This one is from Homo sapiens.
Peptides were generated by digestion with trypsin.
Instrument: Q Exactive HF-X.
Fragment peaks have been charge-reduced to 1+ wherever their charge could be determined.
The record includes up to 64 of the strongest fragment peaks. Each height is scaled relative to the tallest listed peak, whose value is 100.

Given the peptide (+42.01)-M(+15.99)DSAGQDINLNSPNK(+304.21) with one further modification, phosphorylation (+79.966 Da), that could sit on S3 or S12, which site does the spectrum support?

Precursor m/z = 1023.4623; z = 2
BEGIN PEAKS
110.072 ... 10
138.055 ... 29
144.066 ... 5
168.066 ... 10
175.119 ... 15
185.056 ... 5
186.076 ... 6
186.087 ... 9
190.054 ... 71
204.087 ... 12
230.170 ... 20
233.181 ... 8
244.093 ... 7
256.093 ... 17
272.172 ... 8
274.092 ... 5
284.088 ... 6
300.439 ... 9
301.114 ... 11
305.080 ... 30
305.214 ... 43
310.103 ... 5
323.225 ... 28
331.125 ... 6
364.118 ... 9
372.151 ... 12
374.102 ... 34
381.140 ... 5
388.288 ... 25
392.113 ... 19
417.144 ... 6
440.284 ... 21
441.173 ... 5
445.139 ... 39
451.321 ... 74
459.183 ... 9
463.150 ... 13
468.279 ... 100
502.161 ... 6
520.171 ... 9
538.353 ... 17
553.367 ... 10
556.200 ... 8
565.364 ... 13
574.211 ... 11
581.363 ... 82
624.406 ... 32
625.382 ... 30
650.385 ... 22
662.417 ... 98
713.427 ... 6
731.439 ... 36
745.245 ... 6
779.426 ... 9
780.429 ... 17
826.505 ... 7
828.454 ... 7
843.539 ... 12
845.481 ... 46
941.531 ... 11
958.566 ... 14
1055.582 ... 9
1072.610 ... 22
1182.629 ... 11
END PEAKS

On the basis of b3+ at 392.113, b4+ at 463.150 and b5+ at 520.171, the site that fits is S12, not S3. The modification is on S12: (+42.01)-M(+15.99)DSAGQDINLNS(+79.97)PNK(+304.21).

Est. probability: 0.99
Annotated peaks: 186.087 is internal-GQ, 190.054 is b1+, 244.093 is internal-QD, 301.114 is internal-GQD, 305.080 is b2+, 305.214 is cleaved tag, 331.125 is internal-DSAG, 364.118 is a3+, 372.151 is internal-AGQD, 374.102 is b3-H2O+, 392.113 is b3+, 445.139 is b4-H2O+, 451.321 is y1+, 463.150 is b4+, 502.161 is b5-H2O+, 520.171 is b5+, 565.364 is y2+, 662.417 is y3+, 731.439 is y4-H3PO4+, 745.245 is b7-H2O+, 845.481 is y5-H3PO4+, 958.566 is y6-H3PO4+, 1072.610 is y7-H3PO4+